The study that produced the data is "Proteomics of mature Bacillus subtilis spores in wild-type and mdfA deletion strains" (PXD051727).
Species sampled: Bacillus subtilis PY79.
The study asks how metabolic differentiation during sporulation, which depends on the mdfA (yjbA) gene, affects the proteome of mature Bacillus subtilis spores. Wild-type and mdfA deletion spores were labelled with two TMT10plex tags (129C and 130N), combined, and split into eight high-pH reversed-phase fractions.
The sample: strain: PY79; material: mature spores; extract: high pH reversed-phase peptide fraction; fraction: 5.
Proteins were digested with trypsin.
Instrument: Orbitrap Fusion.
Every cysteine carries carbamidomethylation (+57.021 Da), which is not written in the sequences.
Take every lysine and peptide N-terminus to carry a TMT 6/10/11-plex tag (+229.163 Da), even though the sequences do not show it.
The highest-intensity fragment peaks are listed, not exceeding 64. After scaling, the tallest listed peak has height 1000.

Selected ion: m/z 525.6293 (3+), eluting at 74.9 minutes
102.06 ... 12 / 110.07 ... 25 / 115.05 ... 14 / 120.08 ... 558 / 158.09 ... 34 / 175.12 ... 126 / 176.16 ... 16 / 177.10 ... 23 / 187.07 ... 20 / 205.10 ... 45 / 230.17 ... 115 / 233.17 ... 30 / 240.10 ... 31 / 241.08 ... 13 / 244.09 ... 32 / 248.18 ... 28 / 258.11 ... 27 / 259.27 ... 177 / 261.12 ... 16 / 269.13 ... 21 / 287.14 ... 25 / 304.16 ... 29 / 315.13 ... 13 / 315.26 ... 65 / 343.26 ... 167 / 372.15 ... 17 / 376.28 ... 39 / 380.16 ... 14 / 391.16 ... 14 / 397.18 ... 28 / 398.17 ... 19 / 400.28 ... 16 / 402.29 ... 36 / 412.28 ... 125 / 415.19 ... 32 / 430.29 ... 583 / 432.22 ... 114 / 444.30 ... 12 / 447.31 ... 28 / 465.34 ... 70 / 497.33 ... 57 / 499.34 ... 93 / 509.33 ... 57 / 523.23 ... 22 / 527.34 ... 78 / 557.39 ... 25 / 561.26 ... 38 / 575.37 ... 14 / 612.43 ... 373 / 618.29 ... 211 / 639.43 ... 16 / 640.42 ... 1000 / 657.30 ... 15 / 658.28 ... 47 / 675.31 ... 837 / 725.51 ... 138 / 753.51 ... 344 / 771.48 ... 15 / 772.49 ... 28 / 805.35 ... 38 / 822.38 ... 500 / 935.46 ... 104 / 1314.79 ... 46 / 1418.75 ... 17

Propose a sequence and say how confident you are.
LSPLLFGGEQER
Reliability: 0.99

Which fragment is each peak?
102.06,imm E
115.05,int. GG
120.08,imm F
158.09,y1-NH3
175.12,y1
177.10,int. FG-CO
187.07,int. GE
205.10,int. FG
230.17,cleaved tag
240.10,int. EQ-H2O
244.09,int. GGE
258.11,int. EQ
287.14,y2-NH3
304.16,y2
315.13,int. GEQ
315.26,a1
343.26,b1
372.15,int. GGEQ
391.16,int. FGGE
402.29,a2
412.28,b2-H2O
415.19,y3-NH3
430.29,b2
432.22,y3
499.34,a3
509.33,b3-H2O
527.34,b3
561.26,y4
612.43,a4
618.29,y5
640.42,b4
657.30,y6-H2O
658.28,y6-NH3
675.31,y6
725.51,a5
753.51,b5
805.35,y7-NH3
822.38,y7
935.46,y8